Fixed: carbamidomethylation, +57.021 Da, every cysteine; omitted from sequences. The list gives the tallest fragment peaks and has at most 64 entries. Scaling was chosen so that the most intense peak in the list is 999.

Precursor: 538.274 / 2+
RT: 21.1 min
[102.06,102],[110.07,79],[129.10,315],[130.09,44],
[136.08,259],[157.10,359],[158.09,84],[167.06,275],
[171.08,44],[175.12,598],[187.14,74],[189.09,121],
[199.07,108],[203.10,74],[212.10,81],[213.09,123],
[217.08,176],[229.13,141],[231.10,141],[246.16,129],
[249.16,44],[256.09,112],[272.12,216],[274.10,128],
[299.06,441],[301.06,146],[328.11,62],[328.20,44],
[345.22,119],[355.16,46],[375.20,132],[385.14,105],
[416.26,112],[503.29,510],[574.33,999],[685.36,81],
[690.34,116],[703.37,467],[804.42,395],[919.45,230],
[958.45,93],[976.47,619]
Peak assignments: y1 +R at 175.12, y2 +A at 246.16, y3 +V at 345.22, y4 +A at 416.26, y5 +S at 503.29, y6 +A at 574.33, y7 +E at 703.37, y8 +T at 804.42, y9 +D at 919.45, y10 +G at 976.47, b2 +VG at 157.10, b3 +D at 272.12, y1-NH3 at 158.09, y2-NH3 at 229.13, y3-NH3 at 328.20, y7-H2O at 685.36, y10-H2O at 958.45, b4-H2O at 355.16, a2 at 129.10, internal DT-CO at 189.09, internal DT-H2O at 199.07, internal TE-CO at 203.10, internal TE-H2O at 213.09, internal DT at 217.08, internal TE at 231.10, internal GDT-H2O at 256.09, internal GDT at 274.10, immonium E at 102.06
Best hit: VGDTEASAVAR
Conf.: near certain
Modifications: none; Monoisotopic mass: 1074.5306 Da; Bonds covered: 10 of 10; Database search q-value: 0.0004; From protein: Alpha-1-B glycoprotein (A1BG, F6VJR6); Protein positions: 447-457; Order taken from the database: none

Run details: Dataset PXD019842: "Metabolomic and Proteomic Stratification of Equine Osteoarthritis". The sample analysed here came from Equus caballus. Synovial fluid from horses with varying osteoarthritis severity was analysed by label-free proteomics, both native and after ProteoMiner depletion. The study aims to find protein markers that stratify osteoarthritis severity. Conditions of this sample: material: synovial fluid; extract: native (no depletion). Proteins were proteolysed with trypsin. Source instrument: Q Exactive.